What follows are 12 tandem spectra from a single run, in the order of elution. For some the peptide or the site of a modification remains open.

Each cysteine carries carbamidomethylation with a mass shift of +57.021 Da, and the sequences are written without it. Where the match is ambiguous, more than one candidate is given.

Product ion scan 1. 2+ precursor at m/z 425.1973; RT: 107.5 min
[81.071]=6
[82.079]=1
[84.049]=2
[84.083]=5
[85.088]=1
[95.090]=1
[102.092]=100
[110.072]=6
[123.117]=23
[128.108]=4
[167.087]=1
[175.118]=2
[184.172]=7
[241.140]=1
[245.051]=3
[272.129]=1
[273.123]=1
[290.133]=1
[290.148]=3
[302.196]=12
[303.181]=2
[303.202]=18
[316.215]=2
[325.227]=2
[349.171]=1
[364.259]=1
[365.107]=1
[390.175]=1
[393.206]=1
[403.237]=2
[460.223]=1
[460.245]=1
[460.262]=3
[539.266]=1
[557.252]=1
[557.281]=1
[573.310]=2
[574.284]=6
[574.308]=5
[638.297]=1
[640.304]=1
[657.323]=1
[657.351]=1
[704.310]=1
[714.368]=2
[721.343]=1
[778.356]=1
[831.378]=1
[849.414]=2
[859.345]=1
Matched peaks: 175.118 is y1 +R; 290.148 is y2 +D; 403.237 is y3 +I; 460.245 is y4 +G; 574.284 is y5 +N; 721.343 is y6 +M(ox); 778.356 is y7 +G; 272.129 is y2-H2O; 273.123 is y2-NH3; 557.281 is y5-NH3; 704.310 is y6-NH3; 714.368 is y7-CH4SO; 393.206 is parent-CH4SO²⁺
Sequence: AGM(ox)NGIDR
P(correct): 0.90
Could also be: none
PTMs: oxidation on M3
Intensity explained: 10%
Bond coverage: 7 of 7
Neutral mass: 848.380 Da

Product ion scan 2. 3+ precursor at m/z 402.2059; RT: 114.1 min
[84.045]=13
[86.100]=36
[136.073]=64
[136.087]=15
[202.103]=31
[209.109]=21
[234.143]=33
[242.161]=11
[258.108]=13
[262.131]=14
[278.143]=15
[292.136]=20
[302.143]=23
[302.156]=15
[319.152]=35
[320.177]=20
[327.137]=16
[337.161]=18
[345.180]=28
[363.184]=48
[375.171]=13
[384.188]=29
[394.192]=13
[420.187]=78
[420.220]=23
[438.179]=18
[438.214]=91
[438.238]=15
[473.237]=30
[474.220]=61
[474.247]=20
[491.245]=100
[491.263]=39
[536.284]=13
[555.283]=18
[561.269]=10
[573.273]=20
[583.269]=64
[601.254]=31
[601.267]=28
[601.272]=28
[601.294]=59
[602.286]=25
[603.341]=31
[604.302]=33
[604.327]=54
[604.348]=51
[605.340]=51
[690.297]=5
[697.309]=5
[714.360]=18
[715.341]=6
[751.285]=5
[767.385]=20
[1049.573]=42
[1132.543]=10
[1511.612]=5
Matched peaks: 234.143 is y2 +SK; 363.184 is y3 +E; 491.245 is y4 +Q; 604.327 is y5 +I; 767.385 is y6 +Y; 384.188 is y6²⁺; 209.109 is b2 +HA; 337.161 is b3 +Q; 438.214 is b4 +T; 601.272 is b5 +Y; 714.360 is b6 +I; 345.180 is y3-H2O; 473.237 is y4-H2O; 474.220 is y4-NH3; 319.152 is b3-H2O; 420.187 is b4-H2O; 583.269 is b5-H2O; 292.136 is b5-H2O²⁺; 697.309 is b6-NH3; 573.273 is a5; 258.108 is internal-QE; 84.045 is E-H2O immonium; 136.073 is Y immonium; 474.247 is y4-H2O+i
Sequence: HAQTYIQESK
P(correct): 0.99
Could also be: none
PTMs: none
Intensity explained: 55%
Bond coverage: 7 of 9
Neutral mass: 1203.596 Da

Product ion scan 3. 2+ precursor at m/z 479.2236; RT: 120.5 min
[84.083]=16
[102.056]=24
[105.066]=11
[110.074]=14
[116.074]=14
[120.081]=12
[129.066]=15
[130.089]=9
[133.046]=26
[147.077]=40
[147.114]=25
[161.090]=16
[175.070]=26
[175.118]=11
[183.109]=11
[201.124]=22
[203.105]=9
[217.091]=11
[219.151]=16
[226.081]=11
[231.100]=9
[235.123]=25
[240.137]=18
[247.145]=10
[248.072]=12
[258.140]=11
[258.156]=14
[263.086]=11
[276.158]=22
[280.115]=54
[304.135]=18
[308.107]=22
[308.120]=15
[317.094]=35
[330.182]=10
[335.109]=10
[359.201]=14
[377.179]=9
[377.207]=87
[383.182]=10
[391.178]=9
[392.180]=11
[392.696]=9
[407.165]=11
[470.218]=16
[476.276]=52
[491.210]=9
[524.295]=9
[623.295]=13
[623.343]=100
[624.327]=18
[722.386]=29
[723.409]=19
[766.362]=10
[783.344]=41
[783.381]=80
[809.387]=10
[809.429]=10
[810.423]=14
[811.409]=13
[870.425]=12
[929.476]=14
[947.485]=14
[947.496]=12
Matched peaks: 147.114 is y1 +K; 276.158 is y2 +E; 377.207 is y3 +T; 476.276 is y4 +V; 623.343 is y5 +F; 783.381 is y6 +C; 870.425 is y7 +S; 175.070 is b2 +SS; 335.109 is b3 +C; 130.089 is y1-NH3; 258.140 is y2-H2O; 359.201 is y3-H2O; 766.362 is y6-NH3; 383.182 is y6-H2O²⁺; 317.094 is b3-H2O; 147.077 is a2; 470.218 is parent-H2O²⁺; 201.124 is internal-VT; 203.105 is internal-TE-CO; 219.151 is internal-FV-CO; 231.100 is internal-TE; 247.145 is internal-FV; 248.072 is internal-SC; 280.115 is internal-CF-CO; 308.107 is internal-CF; 84.083 is K-NH3 immonium; 102.056 is E immonium; 120.081 is F immonium; 133.046 is C(cam) immonium
Sequence: SSCFVTEK
P(correct): 0.99
Could also be: none
PTMs: only the fixed ones
Intensity explained: 61%
Bond coverage: 7 of 7
Neutral mass: 956.433 Da

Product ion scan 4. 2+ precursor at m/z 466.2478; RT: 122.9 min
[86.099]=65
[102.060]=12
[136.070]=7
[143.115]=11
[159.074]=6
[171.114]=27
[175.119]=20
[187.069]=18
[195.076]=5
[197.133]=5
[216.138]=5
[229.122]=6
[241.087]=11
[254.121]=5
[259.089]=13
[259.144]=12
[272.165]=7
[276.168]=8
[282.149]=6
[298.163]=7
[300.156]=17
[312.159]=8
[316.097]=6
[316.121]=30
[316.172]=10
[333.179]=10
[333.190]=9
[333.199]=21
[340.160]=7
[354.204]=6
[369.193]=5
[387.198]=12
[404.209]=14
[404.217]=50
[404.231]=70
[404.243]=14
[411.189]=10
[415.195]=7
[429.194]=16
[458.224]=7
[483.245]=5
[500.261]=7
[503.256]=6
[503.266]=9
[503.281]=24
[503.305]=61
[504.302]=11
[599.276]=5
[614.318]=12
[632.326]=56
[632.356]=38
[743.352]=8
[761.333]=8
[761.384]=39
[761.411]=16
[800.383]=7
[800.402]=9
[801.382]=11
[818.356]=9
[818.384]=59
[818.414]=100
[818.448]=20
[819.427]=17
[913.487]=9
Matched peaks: 175.119 is y1 +R; 276.168 is y2 +T; 333.190 is y3 +G; 404.231 is y4 +A; 503.305 is y5 +V; 632.326 is y6 +E; 761.384 is y7 +E; 818.414 is y8 +G; 171.114 is b2 +LG; 300.156 is b3 +E; 429.194 is b4 +E; 259.144 is y2-NH3; 387.198 is y4-NH3; 614.318 is y6-H2O; 743.352 is y7-H2O; 800.383 is y8-H2O; 801.382 is y8-NH3; 282.149 is b3-H2O; 411.189 is b4-H2O; 143.115 is a2; 272.165 is a3; 159.074 is internal-GT; 187.069 is internal-GE; 229.122 is internal-EV; 241.087 is internal-EE-H2O; 259.089 is internal-EE; 316.121 is internal-GEE; 86.099 is L/I immonium; 504.302 is y5+i; 819.427 is y8+i
Sequence: LGEEVAGTR
P(correct): 0.99
Could also be: none
PTMs: none
Intensity explained: 62%
Bond coverage: 8 of 8
Neutral mass: 930.481 Da

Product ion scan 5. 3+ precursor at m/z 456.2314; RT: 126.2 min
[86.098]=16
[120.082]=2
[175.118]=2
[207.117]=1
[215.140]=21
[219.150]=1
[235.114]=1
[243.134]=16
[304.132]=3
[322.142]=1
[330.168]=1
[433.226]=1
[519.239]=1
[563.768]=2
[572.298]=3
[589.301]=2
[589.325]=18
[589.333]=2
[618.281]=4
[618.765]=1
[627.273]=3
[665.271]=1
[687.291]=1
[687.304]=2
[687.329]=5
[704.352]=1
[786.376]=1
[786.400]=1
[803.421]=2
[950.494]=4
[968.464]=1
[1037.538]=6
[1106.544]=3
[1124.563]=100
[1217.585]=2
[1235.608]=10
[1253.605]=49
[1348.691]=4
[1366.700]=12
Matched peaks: 175.118 is y1 +R; 589.325 is y5; 704.352 is y6 +D; 803.421 is y7 +V; 950.494 is y8 +F; 1037.538 is y9 +S; 1124.563 is y10 +S; 1253.605 is y11 +E; 243.134 is b2 +IE; 330.168 is b3 +S; 572.298 is y5-NH3; 687.329 is y6-NH3; 786.376 is y7-NH3; 1106.544 is y10-H2O; 1235.608 is y11-H2O; 618.281 is y11-H2O²⁺; 215.140 is a2; 1366.700 is parent; 207.117 is internal-SF-CO; 235.114 is internal-SF; 304.132 is internal-SSF-H2O; 322.142 is internal-SSF; 86.098 is L/I immonium; 120.082 is F immonium
Sequence: IESSFVDGSNRR
P(correct): 0.99
Could also be: none
PTMs: none
Intensity explained: 91%
Bond coverage: 8 of 11
Neutral mass: 1365.672 Da

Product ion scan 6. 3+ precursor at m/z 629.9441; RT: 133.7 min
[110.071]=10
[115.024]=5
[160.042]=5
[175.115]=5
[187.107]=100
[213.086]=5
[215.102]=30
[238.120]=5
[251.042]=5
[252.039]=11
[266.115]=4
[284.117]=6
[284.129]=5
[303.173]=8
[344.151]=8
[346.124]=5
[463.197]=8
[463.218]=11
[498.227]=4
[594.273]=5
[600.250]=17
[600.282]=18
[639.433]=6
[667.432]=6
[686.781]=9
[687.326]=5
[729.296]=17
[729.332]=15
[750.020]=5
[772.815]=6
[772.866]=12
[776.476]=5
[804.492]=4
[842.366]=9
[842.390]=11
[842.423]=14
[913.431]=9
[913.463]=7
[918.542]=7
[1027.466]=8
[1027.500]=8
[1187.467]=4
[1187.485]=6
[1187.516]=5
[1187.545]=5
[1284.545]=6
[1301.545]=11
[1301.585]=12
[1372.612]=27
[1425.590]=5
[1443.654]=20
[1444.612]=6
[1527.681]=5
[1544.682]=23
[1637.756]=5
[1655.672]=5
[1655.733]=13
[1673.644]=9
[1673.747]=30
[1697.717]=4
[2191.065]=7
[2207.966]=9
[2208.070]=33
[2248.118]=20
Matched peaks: 175.115 is y1 +R; 303.173 is y2 +Q; 463.218 is y3 +C; 600.282 is y4 +H; 729.296 is y5 +E; 842.390 is y6 +L; 913.431 is y7 +A; 1027.466 is y8 +N; 1187.516 is y9 +C; 594.273 is y9²⁺; 1301.545 is y10 +N; 1372.612 is y11 +A; 686.781 is y11²⁺; 1443.654 is y12 +A; 1544.682 is y13 +T; 772.815 is y13²⁺; 1673.747 is y14 +E; 215.102 is b2 +DV; 344.151 is b3 +E; 1425.590 is b13; 1284.545 is y10-NH3; 1527.681 is y13-NH3; 1655.672 is y14-H2O; 498.227 is b5-H2O; 187.107 is a2; 346.124 is internal-ANC; 110.071 is H immonium
Sequence: DVETAANCNALEHCQR
P(correct): 0.99
Could also be: none
PTMs: only the fixed ones
Intensity explained: 56%
Bond coverage: 14 of 15
Neutral mass: 1886.810 Da

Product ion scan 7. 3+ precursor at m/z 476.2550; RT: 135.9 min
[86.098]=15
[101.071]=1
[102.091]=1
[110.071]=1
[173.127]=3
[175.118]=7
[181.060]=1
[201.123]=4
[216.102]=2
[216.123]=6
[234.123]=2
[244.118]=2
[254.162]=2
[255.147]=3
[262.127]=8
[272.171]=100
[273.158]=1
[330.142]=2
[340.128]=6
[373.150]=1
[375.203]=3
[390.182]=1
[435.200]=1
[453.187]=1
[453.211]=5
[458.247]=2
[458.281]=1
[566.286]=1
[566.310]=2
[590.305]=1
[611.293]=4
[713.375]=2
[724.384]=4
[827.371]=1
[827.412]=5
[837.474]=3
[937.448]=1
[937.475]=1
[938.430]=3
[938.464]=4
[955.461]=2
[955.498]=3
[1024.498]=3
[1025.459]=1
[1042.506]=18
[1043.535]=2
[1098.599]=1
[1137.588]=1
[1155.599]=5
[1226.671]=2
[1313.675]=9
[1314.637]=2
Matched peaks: 175.118 is y1 +R; 272.171 is y2 +P; 611.293 is y5 +HSD; 724.384 is y6 +L; 837.474 is y7 +I; 1098.599 is y9 +NF; 1226.671 is y10 +Q; 1313.675 is y11 +S; 201.123 is b2 +IS; 590.305 is b5 +QNF; 1155.599 is b10; 254.162 is y2-H2O; 255.147 is y2-NH3; 1137.588 is b10-H2O; 173.127 is a2; 216.102 is internal-SQ; 234.123 is internal-NF-CO; 262.127 is internal-NF; 330.142 is internal-SQN; 340.128 is internal-HSD; 375.203 is internal-NFI; 390.182 is internal-QNF; 453.211 is internal-LHSD; 86.098 is L/I immonium; 101.071 is Q immonium; 110.071 is H immonium
Sequence: ISQNFILHSDPR
P(correct): 0.99
Could also be: none
PTMs: none
Intensity explained: 74%
Bond coverage: 8 of 11
Neutral mass: 1425.743 Da

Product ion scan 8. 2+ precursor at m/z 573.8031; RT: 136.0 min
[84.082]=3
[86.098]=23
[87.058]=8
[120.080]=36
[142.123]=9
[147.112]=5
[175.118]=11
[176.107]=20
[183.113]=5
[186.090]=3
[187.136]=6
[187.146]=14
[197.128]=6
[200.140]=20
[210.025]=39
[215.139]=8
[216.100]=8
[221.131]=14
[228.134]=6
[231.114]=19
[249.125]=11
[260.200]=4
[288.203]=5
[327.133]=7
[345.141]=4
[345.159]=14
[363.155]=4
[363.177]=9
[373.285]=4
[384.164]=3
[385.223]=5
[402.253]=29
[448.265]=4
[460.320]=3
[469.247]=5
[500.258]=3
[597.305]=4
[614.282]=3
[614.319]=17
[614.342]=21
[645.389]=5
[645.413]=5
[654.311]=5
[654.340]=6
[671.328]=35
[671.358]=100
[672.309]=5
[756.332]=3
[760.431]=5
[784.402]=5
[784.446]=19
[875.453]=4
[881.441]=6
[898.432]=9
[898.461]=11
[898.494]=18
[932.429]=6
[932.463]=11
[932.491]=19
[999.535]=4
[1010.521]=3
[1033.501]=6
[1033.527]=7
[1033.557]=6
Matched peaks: 175.118 is y1 +R; 288.203 is y2 +I; 402.253 is y3 +N; 614.319 is y5 +PD; 671.358 is y6 +G; 784.446 is y7 +I; 898.461 is y8 +N; 999.535 is y9 +T; 500.258 is y9²⁺; 249.125 is b2 +FT; 363.155 is b3 +N; 385.223 is y3-NH3; 597.305 is y5-NH3; 654.311 is y6-NH3; 881.441 is y8-NH3; 231.114 is b2-H2O; 345.159 is b3-H2O; 221.131 is a2; 200.140 is internal-NI-CO; 216.100 is internal-TN; 228.134 is internal-NI; 327.133 is internal-PDN; 86.098 is L/I immonium; 87.058 is N immonium; 120.080 is F immonium
Sequence: FTNIGPDNIR
P(correct): 0.99
Could also be: none
PTMs: none
Intensity explained: 53%
Bond coverage: 8 of 9
Neutral mass: 1145.592 Da

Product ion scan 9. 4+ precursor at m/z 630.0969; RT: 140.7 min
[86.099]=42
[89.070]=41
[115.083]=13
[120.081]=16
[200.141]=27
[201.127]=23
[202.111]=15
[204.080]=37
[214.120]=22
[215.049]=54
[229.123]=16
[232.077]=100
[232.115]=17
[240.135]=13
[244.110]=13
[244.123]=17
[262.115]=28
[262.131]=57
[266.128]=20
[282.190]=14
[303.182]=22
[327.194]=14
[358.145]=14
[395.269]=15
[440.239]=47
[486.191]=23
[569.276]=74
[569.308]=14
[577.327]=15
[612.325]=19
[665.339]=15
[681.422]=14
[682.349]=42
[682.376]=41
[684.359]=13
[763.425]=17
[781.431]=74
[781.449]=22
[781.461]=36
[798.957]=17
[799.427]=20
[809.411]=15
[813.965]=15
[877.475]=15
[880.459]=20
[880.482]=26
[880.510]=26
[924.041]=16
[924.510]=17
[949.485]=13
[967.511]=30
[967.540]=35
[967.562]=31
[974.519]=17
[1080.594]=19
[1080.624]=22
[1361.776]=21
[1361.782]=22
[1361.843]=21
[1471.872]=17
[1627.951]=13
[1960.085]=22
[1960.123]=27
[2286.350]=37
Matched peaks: 303.182 is y2 +QR; 440.239 is y3 +H; 569.276 is y4 +E; 682.376 is y5 +L; 781.431 is y6 +V; 880.510 is y7 +V; 967.540 is y8 +S; 1080.624 is y9 +L; 1361.782 is y12 +PLA; 681.422 is y12²⁺; 813.965 is y14²⁺ +HQ; 1960.085 is y17 +IGY; 2286.350 is y20 +VNL; 232.077 is b2 +AC; 665.339 is y5-NH3; 763.425 is y6-H2O; 1471.872 is y13-H2O; 204.080 is a2; 201.127 is internal-LS; 214.120 is internal-VN; 266.128 is internal-HQ; 395.269 is internal-PLAL; 86.099 is L/I immonium
Sequence: ACVNLIGYHQPLALSVVLEHQR
P(correct): 0.99
Could also be: none
PTMs: only the fixed ones
Intensity explained: 46%
Bond coverage: 12 of 21
Neutral mass: 2516.358 Da

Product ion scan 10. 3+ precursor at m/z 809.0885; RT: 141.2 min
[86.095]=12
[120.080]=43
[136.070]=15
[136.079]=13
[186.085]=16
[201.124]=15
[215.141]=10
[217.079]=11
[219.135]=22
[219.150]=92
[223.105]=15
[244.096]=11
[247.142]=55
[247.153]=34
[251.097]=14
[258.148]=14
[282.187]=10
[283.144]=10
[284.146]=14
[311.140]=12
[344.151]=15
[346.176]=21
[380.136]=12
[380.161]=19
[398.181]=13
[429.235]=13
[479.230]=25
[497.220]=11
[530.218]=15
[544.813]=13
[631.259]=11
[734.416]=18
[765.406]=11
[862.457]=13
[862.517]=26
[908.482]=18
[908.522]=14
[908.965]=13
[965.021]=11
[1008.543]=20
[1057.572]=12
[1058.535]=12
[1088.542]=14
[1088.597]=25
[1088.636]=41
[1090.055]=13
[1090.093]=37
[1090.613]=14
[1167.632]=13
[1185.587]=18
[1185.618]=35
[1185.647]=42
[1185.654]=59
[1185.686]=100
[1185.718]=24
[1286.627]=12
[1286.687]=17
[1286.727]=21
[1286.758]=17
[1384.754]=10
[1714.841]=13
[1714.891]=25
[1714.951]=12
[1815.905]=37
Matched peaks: 862.517 is y7; 1088.597 is y9 +PE; 544.813 is y9²⁺; 1185.654 is y10 +P; 1286.727 is y11 +T; 765.406 is y14²⁺ +GAD; 1714.891 is y16 +GQ; 1815.905 is y17 +T; 908.482 is y17²⁺; 965.021 is y18²⁺ +I; 1008.543 is y19²⁺ +S; 1090.055 is y20²⁺ +Y; 247.142 is b2 +VF; 497.220 is b4 +YS; 258.148 is y2-H2O; 1167.632 is y10-H2O; 1384.754 is y12-NH3; 479.230 is b4-H2O; 219.150 is a2; 186.085 is internal-GQ; 201.124 is internal-SI; 215.141 is internal-IT; 217.079 is internal-DT; 244.096 is internal-GAD; 283.144 is internal-FY-CO; 311.140 is internal-FY; 86.095 is L/I immonium; 120.080 is F immonium
Sequence: VFYSITGQGADTPPEGIFRIEK
P(correct): 0.90
Could also be: none
PTMs: none
Intensity explained: 47%
Bond coverage: 10 of 21
Neutral mass: 2424.244 Da

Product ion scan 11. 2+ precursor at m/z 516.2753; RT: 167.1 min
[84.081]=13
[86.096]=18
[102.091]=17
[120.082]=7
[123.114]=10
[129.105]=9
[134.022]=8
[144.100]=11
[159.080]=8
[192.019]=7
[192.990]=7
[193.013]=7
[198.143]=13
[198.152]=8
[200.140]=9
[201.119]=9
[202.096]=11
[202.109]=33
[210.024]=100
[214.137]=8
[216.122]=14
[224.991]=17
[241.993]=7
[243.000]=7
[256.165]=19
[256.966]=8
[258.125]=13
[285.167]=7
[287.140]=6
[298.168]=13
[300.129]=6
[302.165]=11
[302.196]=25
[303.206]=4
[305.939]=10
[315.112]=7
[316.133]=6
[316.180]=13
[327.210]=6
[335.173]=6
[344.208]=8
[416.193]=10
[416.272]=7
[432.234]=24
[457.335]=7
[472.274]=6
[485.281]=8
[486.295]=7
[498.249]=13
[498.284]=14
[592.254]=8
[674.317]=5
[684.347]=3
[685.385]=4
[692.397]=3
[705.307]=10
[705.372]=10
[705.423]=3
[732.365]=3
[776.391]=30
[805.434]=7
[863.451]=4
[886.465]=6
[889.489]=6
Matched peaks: 335.173 is y3 +GMK; 432.234 is y4 +P; 592.254 is y5 +C; 705.372 is y6 +L; 776.391 is y7 +A; 889.489 is y8 +L; 256.165 is b3 +AAL; 327.210 is b4 +A; 129.105 is y1-H2O; 84.081 is K-NH3 immonium; 86.096 is L/I immonium
Sequence: AALALCPGMK
P(correct): 0.99
Could also be: none
PTMs: only the fixed ones
Intensity explained: 20%
Bond coverage: 6 of 9
Neutral mass: 1030.536 Da

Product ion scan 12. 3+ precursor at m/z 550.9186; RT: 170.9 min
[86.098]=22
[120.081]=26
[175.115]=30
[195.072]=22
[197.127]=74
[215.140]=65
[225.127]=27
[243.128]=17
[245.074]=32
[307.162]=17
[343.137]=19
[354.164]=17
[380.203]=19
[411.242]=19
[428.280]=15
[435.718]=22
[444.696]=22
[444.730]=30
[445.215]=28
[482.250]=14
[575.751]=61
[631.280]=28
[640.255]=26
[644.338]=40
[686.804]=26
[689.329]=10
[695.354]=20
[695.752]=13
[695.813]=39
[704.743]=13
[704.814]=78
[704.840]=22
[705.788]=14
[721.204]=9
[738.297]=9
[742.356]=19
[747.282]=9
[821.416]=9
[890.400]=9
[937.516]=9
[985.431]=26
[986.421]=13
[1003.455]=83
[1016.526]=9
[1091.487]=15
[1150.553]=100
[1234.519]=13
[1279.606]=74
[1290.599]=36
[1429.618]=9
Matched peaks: 175.115 is y1 +R; 428.280 is y3 +PR; 644.338 is y5 +SE; 380.203 is y6²⁺ +D; 444.696 is y7²⁺ +E; 1003.455 is y8 +D; 1150.553 is y9 +F; 575.751 is y9²⁺; 704.814 is y11²⁺ +EE; 243.128 is b2 +EL; 411.242 is y3-NH3; 742.356 is y6-NH3; 435.718 is y7-H2O²⁺; 985.431 is y8-H2O; 986.421 is y8-NH3; 631.280 is y10-H2O²⁺; 695.813 is y11-H2O²⁺; 225.127 is b2-H2O; 354.164 is b3-H2O; 215.140 is a2; 245.074 is internal-DE; 86.098 is L/I immonium; 120.081 is F immonium
Sequence: ELEEFDEDSEPRR
P(correct): 0.50
Could also be: EIEEFDEDSEPRR [0.50]
Neutral mass: 1649.734 Da

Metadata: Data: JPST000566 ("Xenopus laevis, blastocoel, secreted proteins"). Sample source (organism): Xenopus laevis. NanoLC-MS/MS with miniaturized spray columns on Orbitrap Fusion Lumos, TripleTOF 5600 or Q Exactive. Digestion enzyme: trypsin.